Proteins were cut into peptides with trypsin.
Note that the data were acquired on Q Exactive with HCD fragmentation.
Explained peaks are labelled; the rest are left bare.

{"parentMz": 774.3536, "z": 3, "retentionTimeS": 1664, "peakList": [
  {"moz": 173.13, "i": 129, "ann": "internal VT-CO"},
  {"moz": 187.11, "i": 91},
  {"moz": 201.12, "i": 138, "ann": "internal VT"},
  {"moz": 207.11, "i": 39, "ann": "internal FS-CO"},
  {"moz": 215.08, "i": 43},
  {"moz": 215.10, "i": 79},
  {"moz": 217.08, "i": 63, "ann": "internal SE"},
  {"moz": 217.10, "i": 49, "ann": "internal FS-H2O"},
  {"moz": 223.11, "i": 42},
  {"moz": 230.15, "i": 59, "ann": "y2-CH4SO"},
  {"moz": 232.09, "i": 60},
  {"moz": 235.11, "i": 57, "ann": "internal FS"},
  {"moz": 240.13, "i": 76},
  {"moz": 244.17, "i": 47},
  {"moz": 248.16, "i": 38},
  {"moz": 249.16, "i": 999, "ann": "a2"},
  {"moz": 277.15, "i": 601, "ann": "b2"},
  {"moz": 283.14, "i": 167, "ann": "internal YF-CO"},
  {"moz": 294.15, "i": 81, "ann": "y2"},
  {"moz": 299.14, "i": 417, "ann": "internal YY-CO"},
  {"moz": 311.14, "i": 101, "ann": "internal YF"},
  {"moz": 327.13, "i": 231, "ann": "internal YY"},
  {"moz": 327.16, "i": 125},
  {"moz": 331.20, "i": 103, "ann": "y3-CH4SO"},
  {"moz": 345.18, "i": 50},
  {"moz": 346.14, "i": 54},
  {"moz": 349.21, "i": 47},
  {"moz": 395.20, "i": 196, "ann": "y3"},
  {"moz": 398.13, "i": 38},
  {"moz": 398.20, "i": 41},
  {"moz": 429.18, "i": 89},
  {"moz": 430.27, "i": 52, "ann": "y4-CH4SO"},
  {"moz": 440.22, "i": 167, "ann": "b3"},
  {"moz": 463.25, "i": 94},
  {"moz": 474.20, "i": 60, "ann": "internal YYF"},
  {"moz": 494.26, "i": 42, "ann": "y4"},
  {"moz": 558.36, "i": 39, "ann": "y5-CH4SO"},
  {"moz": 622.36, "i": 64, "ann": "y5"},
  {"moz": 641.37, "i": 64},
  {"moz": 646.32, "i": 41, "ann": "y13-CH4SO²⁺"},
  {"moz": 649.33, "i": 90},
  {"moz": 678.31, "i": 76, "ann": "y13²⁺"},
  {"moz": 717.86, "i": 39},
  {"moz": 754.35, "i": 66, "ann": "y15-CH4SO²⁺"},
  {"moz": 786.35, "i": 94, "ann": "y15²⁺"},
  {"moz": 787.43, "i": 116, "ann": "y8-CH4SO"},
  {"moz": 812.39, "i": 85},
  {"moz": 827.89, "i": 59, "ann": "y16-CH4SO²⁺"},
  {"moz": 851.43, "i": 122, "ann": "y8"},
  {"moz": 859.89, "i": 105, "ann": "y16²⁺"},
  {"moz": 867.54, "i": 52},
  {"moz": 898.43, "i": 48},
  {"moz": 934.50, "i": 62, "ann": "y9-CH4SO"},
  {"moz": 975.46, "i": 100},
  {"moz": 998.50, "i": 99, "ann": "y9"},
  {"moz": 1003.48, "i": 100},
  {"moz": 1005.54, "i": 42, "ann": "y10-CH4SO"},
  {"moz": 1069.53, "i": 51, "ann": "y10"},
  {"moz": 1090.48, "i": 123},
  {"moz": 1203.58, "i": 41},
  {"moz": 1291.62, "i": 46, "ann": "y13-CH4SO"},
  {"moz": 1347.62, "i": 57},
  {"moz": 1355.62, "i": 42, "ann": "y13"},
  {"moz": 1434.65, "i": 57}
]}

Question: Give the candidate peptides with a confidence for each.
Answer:
1) YLYYFSEGNDAFGGDKVTM(ox)K, 99%

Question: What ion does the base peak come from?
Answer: What appears at m/z 249.16 is a2, namely the first 2 residues (YL), charge 1+, minus CO.

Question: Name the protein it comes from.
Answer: Pyruvate, phosphate dikinase (GKD85_04120, A0A3R6D8P8, Faecalibacterium prausnitzii), residues 5 to 24; the same sequence is also encoded elsewhere (other genes: 13).